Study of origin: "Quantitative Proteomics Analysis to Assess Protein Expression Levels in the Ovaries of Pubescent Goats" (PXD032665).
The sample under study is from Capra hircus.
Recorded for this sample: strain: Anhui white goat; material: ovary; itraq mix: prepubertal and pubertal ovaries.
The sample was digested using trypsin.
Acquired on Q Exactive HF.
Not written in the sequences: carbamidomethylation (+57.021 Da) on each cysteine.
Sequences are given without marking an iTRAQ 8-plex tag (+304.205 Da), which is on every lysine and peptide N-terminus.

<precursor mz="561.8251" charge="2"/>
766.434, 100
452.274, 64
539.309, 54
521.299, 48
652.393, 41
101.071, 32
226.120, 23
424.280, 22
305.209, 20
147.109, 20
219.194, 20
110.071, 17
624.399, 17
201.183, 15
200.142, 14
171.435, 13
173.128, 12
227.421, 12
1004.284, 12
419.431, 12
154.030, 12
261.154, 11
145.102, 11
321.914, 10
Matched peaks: {"b1 +F": 452.27, "b2 +S": 539.31, "b3 +L": 652.39, "b4 +N": 766.43, "y2-H2O": 226.12, "b2-H2O": 521.30, "a1": 424.28, "a3": 624.40, "imm Q": 101.07}
Match: FSLNLQP, 75%